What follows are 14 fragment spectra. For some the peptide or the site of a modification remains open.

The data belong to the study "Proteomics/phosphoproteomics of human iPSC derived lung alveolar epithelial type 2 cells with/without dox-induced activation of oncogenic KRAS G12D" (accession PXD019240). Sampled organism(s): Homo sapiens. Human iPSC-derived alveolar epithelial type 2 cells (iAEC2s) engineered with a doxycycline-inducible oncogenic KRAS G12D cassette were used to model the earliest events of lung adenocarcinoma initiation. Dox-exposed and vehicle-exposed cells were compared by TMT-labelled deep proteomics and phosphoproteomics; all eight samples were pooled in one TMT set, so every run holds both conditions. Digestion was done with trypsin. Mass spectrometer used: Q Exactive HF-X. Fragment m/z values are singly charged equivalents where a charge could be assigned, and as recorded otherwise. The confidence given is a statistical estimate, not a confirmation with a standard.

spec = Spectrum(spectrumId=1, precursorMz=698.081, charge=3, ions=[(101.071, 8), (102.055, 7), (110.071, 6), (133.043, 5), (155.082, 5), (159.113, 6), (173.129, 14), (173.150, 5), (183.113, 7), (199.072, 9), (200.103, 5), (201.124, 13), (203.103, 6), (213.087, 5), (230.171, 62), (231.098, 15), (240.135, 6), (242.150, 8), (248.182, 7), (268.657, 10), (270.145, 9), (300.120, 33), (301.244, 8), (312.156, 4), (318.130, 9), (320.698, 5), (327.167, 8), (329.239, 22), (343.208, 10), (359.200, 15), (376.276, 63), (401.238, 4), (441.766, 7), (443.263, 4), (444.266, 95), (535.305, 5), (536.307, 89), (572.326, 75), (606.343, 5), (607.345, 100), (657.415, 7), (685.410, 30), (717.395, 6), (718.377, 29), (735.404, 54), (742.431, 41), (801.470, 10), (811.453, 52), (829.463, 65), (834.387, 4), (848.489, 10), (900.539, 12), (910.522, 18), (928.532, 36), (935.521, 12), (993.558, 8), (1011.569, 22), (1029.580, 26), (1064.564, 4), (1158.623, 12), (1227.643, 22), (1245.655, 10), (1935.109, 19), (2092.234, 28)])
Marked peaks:
mz,ion
376.28,y1
834.39,b5
2092.23,p
101.07,immonium Q
102.06,immonium E
230.17,tag ion
Candidate: [TMT6plex]-QMESELEALK[TMT6plex]VK[TMT6plex]
Confidence in the match: tentative, 60%
Measured neutral mass: 2091.221 Da

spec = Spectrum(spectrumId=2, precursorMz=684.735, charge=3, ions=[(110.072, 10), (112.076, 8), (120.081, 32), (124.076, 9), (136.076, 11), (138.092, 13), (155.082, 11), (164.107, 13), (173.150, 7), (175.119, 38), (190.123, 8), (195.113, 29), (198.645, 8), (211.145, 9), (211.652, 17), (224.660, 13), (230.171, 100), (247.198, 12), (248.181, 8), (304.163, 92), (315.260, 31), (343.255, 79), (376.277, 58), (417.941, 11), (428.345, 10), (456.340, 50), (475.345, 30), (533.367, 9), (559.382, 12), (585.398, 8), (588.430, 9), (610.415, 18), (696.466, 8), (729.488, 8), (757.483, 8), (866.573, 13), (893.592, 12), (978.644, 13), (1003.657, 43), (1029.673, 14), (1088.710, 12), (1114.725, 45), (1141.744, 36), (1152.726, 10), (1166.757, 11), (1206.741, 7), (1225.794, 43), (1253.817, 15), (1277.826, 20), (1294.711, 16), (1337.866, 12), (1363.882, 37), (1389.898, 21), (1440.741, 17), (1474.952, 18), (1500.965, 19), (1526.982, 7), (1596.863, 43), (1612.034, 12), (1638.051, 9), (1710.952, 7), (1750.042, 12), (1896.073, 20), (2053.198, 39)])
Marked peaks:
mz,ion
175.12,y1
304.16,y2
1596.86,y12
343.26,b1
456.34,b2
610.42,b4
757.48,b5
315.26,a1
428.35,a2
729.49,a5
120.08,immonium F
230.17,tag ion
Candidate: [TMT6plex]-LLPGFTTLGFK[TMT6plex]DER
Confidence in the match: fairly confident, 90%
Cleavages seen: 6 of 13; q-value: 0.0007; Measured neutral mass: 2051.183 Da

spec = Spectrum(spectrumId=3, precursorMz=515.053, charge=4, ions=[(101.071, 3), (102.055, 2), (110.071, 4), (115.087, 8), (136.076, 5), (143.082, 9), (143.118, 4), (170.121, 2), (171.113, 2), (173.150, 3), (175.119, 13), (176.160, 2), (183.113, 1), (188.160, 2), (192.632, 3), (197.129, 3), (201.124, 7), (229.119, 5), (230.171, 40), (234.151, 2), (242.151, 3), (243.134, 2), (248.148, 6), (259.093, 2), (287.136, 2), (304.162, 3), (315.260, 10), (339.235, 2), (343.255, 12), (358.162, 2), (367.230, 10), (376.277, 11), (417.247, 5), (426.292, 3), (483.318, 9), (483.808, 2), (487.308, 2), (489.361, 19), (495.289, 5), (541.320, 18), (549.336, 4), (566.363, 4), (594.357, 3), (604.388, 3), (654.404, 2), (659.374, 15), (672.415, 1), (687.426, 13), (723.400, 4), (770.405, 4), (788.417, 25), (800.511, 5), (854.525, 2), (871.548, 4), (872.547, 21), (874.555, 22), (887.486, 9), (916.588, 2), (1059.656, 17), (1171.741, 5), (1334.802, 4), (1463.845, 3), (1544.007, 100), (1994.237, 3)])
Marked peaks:
mz,ion
175.12,y1
1171.74,y8
1334.80,y9
1463.85,y10
367.23,b1
495.29,b2
248.15,b2++
594.36,b3
723.40,b4
339.24,a1
566.36,a3
101.07,immonium Q
102.06,immonium E
110.07,immonium H
136.08,immonium Y
230.17,tag ion
Candidate: [TMT6plex]-HQVEYLGLK[TMT6plex]ENIR
Confidence in the match: fairly confident, 90%
Cleavages seen: 6 of 12; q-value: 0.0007; Measured neutral mass: 2056.183 Da

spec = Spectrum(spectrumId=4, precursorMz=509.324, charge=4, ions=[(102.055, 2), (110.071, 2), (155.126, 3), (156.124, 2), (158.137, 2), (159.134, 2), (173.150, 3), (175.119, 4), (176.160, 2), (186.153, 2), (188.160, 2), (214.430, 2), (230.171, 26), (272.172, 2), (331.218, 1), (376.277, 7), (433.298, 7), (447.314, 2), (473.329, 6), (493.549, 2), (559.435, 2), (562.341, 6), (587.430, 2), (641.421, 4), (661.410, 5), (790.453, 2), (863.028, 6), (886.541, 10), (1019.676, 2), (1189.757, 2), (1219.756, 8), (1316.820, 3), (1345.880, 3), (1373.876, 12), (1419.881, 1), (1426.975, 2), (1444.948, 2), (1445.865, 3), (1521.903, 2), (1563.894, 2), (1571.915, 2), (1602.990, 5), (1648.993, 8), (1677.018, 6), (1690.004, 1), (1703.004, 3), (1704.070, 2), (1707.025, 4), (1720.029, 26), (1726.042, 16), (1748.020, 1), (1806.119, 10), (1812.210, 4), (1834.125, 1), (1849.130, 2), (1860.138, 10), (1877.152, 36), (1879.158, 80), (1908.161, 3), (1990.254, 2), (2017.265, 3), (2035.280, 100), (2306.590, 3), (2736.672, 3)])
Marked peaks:
mz,ion
376.28,y1
433.30,y2
562.34,y3
661.41,y4
790.45,y5
1704.07,y9
331.22,b1
1373.88,b6
1345.88,a6
102.06,immonium E
230.17,tag ion
Candidate: [TMT6plex]-TQK[TMT6plex]K[TMT6plex]AEVEGK[TMT6plex]
Confidence in the match: fairly confident, 90%
Cleavages seen: 6 of 9; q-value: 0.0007; Measured neutral mass: 2033.267 Da

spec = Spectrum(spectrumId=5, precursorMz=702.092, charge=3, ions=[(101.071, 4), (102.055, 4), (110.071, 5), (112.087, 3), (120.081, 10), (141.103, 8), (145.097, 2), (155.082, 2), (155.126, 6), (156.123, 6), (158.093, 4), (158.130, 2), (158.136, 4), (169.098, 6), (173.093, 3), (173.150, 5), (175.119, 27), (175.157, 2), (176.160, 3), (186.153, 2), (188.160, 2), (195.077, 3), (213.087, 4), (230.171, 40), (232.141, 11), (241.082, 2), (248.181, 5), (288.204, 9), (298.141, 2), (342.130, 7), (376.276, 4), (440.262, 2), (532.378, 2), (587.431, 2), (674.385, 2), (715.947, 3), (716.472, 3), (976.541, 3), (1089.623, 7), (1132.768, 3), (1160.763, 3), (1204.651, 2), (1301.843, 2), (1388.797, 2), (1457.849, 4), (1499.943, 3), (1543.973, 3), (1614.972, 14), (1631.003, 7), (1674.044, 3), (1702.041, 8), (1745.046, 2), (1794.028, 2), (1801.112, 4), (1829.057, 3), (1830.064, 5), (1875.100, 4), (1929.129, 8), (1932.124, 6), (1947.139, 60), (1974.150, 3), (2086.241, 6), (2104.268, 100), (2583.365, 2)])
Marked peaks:
mz,ion
175.12,y1
674.39,y6
1388.80,y10
587.43,b1
716.47,b2
1301.84,b5
715.95,b6++
1543.97,b7
1631.00,b8
1702.04,b9
1801.11,b10
158.09,y1-NH3
1674.04,a9
2104.27,p
102.06,immonium E
112.09,immonium R-NH3
230.17,tag ion
Candidate: [TMT6plex]-K[TMT6plex]EVK[TMT6plex]EELSAVER
Confidence in the match: fairly confident, 90%
Cleavages seen: 9 of 11; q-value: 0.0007; Measured neutral mass: 2103.254 Da

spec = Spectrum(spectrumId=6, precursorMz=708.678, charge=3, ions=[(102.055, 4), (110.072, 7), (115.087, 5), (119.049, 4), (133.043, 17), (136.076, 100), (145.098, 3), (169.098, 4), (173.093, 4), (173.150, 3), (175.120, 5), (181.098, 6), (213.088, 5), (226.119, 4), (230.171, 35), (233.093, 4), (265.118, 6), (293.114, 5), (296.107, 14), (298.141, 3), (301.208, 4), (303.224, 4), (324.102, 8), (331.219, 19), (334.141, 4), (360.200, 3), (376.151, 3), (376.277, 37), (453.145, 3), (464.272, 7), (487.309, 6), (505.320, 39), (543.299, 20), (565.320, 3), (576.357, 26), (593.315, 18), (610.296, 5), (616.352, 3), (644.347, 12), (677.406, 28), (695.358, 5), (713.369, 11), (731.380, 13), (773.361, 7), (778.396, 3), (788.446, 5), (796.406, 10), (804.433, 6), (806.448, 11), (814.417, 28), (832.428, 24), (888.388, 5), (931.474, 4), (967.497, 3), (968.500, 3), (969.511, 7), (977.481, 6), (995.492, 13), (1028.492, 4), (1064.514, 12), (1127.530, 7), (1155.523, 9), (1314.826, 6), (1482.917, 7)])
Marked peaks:
mz,ion
376.28,y1
505.32,y2
576.36,y3
677.41,y4
806.45,y5
969.51,y6
331.22,b1
543.30,b3
644.35,b4
731.38,b5
832.43,b6
995.49,b7
1155.52,b8
487.31,y2-H2O
788.45,y5-H2O
713.37,b5-H2O
814.42,b6-H2O
977.48,b7-H2O
303.22,a1
616.35,a4
804.43,a6
967.50,a7
1127.53,a8
145.10,int TA-CO
173.09,int TA
213.09,int PD
265.12,int TY
293.11,int YE
296.11,int YC[Carbamidomethyl]-CO
324.10,int YC[Carbamidomethyl]
453.15,int C[Carbamidomethyl]YE
102.06,immonium E
133.04,immonium C(cam)
136.08,immonium Y
230.17,tag ion
968.50,a7 13C
Candidate: [TMT6plex]-TPDTSTYC[Carbamidomethyl]YETAEK[TMT6plex]
Confidence in the match: confident, 99%
Cleavages seen: 12 of 13; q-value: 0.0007; Measured neutral mass: 2123.012 Da

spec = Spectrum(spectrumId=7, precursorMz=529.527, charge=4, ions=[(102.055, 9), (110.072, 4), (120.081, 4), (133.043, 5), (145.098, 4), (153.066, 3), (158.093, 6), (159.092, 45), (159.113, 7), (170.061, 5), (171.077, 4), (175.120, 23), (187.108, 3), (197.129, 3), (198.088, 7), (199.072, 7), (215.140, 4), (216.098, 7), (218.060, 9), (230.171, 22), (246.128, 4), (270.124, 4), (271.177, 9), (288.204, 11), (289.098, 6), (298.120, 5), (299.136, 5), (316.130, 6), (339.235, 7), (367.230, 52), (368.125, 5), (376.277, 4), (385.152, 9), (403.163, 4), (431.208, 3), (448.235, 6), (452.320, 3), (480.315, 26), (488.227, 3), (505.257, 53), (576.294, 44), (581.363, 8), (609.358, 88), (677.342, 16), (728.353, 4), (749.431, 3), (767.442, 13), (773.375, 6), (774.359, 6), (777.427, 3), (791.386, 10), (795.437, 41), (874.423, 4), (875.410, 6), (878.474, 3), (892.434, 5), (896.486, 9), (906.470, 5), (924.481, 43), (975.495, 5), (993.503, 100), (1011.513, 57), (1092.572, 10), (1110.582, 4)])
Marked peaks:
mz,ion
175.12,y1
288.20,y2
448.24,y3
505.26,y4
576.29,y5
677.34,y6
791.39,y7
892.43,y8
367.23,b1
480.32,b2
609.36,b3
795.44,b4
924.48,b5
1011.51,b6
1110.58,b7
158.09,y1-NH3
271.18,y2-NH3
431.21,y3-NH3
488.23,y4-NH3
773.38,y7-H2O
774.36,y7-NH3
874.42,y8-H2O
875.41,y8-NH3
777.43,b4-H2O
906.47,b5-H2O
993.50,b6-H2O
1092.57,b7-H2O
339.24,a1
452.32,a2
581.36,a3
767.44,a4
896.49,a5
159.11,int SV-CO
187.11,int SV
197.13,int LT-H2O
198.09,int TN-H2O
215.14,int LT
216.10,int TN
218.06,int GC[Carbamidomethyl]
289.10,int AGC[Carbamidomethyl]
298.12,int EW-H2O
316.13,int EW
385.15,int WES-H2O
403.16,int WES
102.06,immonium E
110.07,immonium H
133.04,immonium C(cam)
159.09,immonium W
230.17,tag ion
Candidate: [TMT6plex]-HIEWESVLTNTAGC[Carbamidomethyl]LR
Confidence in the match: confident, 99%
Cleavages seen: 15 of 15; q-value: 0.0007; Measured neutral mass: 2114.079 Da

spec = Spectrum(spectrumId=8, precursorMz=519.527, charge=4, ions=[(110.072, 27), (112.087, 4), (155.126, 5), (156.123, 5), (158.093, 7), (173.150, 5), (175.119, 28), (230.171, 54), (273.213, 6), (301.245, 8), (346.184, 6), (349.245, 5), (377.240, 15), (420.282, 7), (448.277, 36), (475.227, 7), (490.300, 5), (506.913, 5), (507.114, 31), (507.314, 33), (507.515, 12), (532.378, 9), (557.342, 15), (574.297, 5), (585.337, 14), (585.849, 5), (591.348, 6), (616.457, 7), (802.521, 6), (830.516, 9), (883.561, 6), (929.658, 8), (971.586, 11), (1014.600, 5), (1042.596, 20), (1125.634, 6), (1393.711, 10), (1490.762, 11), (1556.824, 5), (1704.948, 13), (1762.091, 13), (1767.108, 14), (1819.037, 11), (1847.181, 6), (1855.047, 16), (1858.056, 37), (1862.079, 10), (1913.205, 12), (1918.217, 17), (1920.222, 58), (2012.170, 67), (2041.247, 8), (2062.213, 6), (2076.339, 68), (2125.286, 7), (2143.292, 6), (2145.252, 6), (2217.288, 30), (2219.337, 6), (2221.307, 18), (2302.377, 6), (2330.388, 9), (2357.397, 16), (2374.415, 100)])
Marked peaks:
mz,ion
175.12,y1
346.18,y3
475.23,y4
574.30,y5
1393.71,y10
1490.76,y11
377.24,b1
448.28,b2
585.34,b3
158.09,y1-NH3
349.25,a1
420.28,a2
557.34,a3
110.07,immonium H
112.09,immonium R-NH3
230.17,tag ion
Candidate: [TMT6plex]-FAHPSK[TMT6plex]SC[Carbamidomethyl]QVENGR
Confidence in the match: confident, 99%
Cleavages seen: 8 of 13; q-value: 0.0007; Measured neutral mass: 2074.079 Da

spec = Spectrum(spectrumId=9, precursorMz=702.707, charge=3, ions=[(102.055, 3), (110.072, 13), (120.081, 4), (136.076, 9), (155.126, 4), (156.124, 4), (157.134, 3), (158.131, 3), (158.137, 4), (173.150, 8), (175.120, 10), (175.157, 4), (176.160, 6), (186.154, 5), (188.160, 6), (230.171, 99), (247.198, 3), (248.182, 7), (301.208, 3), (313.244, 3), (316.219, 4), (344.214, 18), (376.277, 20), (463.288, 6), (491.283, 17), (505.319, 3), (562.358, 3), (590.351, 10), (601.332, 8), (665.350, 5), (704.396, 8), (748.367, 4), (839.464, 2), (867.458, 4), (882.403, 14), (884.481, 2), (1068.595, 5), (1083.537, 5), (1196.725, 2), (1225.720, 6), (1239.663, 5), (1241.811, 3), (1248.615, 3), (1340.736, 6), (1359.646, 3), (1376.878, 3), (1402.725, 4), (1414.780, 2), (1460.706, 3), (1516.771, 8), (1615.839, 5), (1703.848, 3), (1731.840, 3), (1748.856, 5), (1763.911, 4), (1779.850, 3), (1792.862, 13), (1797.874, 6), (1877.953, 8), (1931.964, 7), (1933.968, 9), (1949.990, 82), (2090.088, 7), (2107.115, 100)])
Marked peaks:
mz,ion
376.28,y1
505.32,y2
665.35,y3
882.40,y5
1239.66,y6
1402.73,y7
1516.77,y8
1615.84,y9
344.21,b1
491.28,b2
590.35,b3
704.40,b4
867.46,b5
316.22,a1
463.29,a2
562.36,a3
839.46,a5
102.06,immonium E
120.08,immonium F
136.08,immonium Y
230.17,tag ion
Candidate: [TMT6plex]-NFVNYK[TMT6plex]GC[Carbamidomethyl]C[Carbamidomethyl]EK[TMT6plex]
Confidence in the match: confident, 99%
Cleavages seen: 9 of 10; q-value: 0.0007; Measured neutral mass: 2105.099 Da

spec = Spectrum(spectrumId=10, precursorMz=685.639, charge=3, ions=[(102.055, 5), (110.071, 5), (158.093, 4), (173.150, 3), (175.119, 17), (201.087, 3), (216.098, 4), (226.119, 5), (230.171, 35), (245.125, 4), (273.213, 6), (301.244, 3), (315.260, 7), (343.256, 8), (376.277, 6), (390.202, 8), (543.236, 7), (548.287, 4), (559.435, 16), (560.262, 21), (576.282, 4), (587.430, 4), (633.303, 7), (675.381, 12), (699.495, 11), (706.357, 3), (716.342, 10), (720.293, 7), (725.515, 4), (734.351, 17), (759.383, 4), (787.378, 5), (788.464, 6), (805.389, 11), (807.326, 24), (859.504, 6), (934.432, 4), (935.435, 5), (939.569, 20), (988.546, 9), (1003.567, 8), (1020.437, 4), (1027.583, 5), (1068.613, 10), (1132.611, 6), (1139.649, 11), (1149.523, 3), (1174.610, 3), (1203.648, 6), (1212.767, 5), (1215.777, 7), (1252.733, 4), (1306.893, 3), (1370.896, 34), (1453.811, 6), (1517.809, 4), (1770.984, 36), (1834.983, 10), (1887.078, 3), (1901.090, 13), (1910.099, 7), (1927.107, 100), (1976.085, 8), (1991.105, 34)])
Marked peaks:
mz,ion
175.12,y1
560.26,y4
720.29,y5
807.33,y6
1020.44,y8
390.20,b1
576.28,b2
633.30,b3
734.35,b4
805.39,b5
934.43,b6
1149.52,b8
158.09,y1-NH3
543.24,y4-NH3
716.34,b4-H2O
787.38,b5-H2O
548.29,a2
706.36,a4
102.06,immonium E
230.17,tag ion
Candidate: [TMT6plex]-C[Carbamidomethyl]WGTAETNVSC[Carbamidomethyl]PQC[Carbamidomethyl]R
Confidence in the match: confident, 99%
Cleavages seen: 12 of 14; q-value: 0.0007; Measured neutral mass: 2053.895 Da

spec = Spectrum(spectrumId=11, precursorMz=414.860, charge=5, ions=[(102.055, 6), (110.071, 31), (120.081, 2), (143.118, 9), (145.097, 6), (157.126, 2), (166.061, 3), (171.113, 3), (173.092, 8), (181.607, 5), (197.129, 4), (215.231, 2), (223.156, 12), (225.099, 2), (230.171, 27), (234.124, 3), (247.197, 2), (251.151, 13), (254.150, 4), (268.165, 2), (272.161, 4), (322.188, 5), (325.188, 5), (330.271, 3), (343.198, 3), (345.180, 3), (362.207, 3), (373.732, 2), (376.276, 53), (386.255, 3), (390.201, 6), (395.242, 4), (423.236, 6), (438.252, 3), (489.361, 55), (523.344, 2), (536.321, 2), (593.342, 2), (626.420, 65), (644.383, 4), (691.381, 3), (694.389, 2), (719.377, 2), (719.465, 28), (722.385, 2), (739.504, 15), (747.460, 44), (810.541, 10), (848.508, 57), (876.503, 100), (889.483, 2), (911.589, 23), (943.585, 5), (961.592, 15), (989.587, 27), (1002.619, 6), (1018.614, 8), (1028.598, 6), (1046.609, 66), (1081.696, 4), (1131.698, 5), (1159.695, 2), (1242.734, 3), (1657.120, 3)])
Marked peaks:
mz,ion
376.28,y1
489.36,y2
626.42,y3
739.50,y4
810.54,y5
911.59,y6
1081.70,y8
390.20,b1
747.46,b2
876.50,b3
989.59,b4
1046.61,b5
1159.70,b6
1028.60,b5-H2O
1242.73,b7-H2O
362.21,a1
719.47,a2
848.51,a3
961.59,a4
1018.61,a5
1131.70,a6
143.12,int LG-CO
145.10,int TA-CO
171.11,int LG
173.09,int TA
223.16,int LH-CO
251.15,int LH
254.15,int GIT-H2O
272.16,int GIT
322.19,int ALH
343.20,int GITA
423.24,int TALH
102.06,immonium E
110.07,immonium H
230.17,tag ion
Candidate: [TMT6plex]-C[Carbamidomethyl]K[TMT6plex]ELGITALHIK[TMT6plex]
Confidence in the match: confident, 99%
Cleavages seen: 11 of 11; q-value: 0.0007; Measured neutral mass: 2069.264 Da

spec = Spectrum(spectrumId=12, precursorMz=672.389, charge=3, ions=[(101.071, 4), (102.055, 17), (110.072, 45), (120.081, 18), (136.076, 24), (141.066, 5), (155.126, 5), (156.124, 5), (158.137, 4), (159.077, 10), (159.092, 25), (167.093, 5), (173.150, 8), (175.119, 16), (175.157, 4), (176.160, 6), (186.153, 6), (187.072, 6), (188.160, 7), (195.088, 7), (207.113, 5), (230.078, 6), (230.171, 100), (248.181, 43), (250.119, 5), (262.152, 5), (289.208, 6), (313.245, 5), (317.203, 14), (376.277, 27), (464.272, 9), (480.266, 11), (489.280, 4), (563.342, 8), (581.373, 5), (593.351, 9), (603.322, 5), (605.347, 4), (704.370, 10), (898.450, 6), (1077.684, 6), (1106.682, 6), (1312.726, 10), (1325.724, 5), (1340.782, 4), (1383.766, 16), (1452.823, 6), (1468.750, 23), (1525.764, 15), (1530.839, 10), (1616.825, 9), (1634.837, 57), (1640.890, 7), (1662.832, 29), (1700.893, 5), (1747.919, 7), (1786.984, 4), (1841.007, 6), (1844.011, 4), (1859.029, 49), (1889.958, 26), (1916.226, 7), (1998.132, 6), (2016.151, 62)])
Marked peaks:
mz,ion
376.28,y1
605.35,y3
1452.82,y9
317.20,b1
464.27,b2
563.34,b3
289.21,a1
101.07,immonium Q
120.08,immonium F
230.17,tag ion
Candidate: [TMT6plex]-SFVGK[TMT6plex]QFSANDK[TMT6plex]
Confidence in the match: fairly confident, 90%
Cleavages seen: 5 of 11; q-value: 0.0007; Measured neutral mass: 2014.145 Da

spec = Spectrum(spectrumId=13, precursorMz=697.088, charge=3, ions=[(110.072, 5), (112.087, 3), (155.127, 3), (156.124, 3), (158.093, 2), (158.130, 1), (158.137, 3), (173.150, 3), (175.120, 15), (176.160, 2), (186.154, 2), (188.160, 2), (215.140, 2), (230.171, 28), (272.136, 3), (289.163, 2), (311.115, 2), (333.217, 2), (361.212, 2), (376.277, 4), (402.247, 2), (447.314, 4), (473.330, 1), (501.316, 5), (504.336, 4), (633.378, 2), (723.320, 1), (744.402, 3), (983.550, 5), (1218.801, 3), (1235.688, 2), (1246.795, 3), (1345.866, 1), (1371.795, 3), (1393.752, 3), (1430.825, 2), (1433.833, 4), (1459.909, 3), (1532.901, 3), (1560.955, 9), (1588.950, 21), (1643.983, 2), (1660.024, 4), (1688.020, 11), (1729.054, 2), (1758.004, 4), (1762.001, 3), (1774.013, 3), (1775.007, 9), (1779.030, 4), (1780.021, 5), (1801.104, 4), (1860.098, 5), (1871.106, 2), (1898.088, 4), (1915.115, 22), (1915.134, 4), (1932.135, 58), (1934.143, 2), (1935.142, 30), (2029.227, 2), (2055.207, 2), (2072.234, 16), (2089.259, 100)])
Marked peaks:
mz,ion
175.12,y1
289.16,y2
402.25,y3
501.32,y4
744.40,y6
1371.80,y10
1729.05,y11
361.21,b1
1246.80,b5
1345.87,b6
1459.91,b7
1588.95,b8
1688.02,b9
1801.10,b10
1915.13,b11
158.09,y1-NH3
272.14,y2-NH3
333.22,a1
1218.80,a5
1560.96,a8
1660.02,a9
2089.26,p
112.09,immonium R-NH3
230.17,tag ion
Candidate: [TMT6plex]-MK[TMT6plex]GNK[TMT6plex]VNEVLNR
Confidence in the match: confident, 99%
Cleavages seen: 9 of 11; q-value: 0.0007; Measured neutral mass: 2088.242 Da

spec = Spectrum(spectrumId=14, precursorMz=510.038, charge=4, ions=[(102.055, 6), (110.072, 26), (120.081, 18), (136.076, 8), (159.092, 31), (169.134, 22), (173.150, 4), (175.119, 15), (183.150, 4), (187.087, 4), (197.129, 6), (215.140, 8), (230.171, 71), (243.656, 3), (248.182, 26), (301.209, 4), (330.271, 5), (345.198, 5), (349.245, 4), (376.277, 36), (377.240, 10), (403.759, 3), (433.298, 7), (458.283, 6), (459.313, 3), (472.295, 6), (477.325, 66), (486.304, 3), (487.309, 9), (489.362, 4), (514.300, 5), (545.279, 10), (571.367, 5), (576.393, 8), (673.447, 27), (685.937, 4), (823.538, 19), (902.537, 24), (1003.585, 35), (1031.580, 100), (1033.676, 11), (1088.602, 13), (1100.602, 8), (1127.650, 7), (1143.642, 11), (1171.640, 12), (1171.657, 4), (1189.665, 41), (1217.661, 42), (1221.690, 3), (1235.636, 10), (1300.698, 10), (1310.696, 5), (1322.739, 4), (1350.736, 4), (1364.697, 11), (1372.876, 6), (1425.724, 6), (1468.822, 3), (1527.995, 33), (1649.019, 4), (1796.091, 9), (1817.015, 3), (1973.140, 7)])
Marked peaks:
mz,ion
376.28,y1
477.33,y2
576.39,y3
673.45,y4
301.21,b1
545.28,b3
902.54,b4
1031.58,b5
1217.66,b6
1364.70,b7
459.31,y2-H2O
1300.70,b7-CH4SO
1003.59,a5
1189.67,a6
102.06,immonium E
159.09,immonium W
230.17,tag ion
Candidate: [TMT6plex]-AEDK[TMT6plex]EWM[Oxidation]PVTK[TMT6plex]
Confidence in the match: confident, 99%
Cleavages seen: 9 of 10; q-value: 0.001; Measured neutral mass: 2036.123 Da